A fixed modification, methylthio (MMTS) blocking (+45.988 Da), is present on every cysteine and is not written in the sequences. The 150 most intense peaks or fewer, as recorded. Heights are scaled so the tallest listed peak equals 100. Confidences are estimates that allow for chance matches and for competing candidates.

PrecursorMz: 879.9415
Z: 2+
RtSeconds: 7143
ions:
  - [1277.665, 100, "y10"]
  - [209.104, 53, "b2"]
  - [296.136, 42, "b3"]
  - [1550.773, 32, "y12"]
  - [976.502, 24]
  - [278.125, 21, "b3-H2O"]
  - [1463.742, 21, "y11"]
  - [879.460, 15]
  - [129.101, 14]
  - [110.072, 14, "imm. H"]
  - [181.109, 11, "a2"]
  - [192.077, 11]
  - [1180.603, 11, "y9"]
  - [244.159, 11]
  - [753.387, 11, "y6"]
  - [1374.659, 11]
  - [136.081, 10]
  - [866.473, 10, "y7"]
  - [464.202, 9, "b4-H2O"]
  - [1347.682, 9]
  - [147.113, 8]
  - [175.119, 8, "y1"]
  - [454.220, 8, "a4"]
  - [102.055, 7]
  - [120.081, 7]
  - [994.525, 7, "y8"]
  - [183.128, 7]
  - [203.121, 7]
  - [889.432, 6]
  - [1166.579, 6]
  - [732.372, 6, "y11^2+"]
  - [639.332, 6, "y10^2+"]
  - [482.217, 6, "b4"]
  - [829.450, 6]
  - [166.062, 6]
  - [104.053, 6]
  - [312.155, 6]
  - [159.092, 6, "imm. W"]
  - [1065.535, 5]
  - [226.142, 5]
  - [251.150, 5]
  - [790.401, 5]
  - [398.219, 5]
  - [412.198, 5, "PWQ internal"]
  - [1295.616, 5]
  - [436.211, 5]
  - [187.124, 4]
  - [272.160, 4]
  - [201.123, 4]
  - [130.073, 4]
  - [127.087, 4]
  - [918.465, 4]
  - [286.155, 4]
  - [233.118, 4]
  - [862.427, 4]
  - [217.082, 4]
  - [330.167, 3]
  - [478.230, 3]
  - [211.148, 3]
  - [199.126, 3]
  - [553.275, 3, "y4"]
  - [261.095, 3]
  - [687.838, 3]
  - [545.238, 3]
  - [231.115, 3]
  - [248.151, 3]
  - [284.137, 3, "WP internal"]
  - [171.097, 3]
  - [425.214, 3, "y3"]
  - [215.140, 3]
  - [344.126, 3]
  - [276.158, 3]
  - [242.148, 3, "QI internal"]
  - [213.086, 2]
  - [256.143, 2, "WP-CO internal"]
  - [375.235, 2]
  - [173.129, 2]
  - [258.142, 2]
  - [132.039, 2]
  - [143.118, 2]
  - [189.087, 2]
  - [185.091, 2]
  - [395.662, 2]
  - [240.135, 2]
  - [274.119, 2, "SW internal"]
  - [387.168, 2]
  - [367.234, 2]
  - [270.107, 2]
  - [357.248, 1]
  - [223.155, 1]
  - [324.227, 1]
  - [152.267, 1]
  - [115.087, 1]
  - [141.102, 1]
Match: AHSWPWQISLQYSR
Confidence: 99%
Close rivals: none found
Elemental formula: C82H115N23O21; Monoisotopic mass: 1757.8638 Da; Matched intensity: 55%; Cleavages seen: 10 of 13; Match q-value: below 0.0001; Taxon: Gallus gallus; Precursor neutral mass: 1757.868 Da; Order taken from the database: A1-H2, S9-L10, Y12-S13
Probable second peptide in the scan: LSEMETFQAQLMAEK [z=2] - y1 147.113, b2 201.123, y2 276.158, b3 330.167, y4 478.230, y8 918.465, y9 1065.535, y10 1166.579

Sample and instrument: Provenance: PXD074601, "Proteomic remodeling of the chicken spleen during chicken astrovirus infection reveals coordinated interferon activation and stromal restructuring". Sample organism: Gallus gallus. Sample details: strain: specific-pathogen-free White Leghorn; material: spleen; time: 4 days post-infection. The sample was digested using trypsin. The experiment used Q Exactive as its mass spectrometer.